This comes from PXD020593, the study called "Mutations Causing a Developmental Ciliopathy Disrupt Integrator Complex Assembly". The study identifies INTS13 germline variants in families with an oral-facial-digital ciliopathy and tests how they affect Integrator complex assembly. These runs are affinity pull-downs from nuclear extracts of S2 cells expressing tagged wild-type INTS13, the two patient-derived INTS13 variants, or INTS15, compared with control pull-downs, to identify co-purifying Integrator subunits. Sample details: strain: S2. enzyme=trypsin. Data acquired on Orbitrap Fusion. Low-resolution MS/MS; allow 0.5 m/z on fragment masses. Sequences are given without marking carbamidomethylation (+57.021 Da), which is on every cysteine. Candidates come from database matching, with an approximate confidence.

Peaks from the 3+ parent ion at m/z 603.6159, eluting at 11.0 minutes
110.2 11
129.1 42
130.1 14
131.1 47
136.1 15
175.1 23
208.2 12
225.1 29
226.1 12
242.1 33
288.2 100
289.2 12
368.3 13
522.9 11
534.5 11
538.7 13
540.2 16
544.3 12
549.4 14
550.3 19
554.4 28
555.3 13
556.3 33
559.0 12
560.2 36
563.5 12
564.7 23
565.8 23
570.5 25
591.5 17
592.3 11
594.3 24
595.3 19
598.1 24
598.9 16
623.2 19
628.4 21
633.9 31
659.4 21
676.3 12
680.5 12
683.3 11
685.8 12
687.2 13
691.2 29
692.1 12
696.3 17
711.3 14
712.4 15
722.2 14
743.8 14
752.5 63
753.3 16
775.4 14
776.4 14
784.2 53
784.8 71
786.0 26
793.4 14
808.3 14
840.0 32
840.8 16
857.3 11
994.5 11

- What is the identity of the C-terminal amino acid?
  Arginine [R].

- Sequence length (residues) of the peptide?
  A total of 16 residues.

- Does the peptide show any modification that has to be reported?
  Yes. Modification entry: oxidation on M12.

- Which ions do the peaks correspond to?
  175.1 (y1), 288.2 (y2), 540.2 (y4), 687.2 (y5), 857.3 (y7), 994.5 (y8), 633.9 (y11++), 691.2 (y12++), 784.8 (y14++), 242.1 (b2), 225.1 (b2-NH3), 683.3 (b7-H2O), 752.5 (b14-H2O++), 110.2 (imm(H))

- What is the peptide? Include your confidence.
  LQGEDASNHAVM(+15.99)HDLR
How sure: 0.99

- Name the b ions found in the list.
  b2.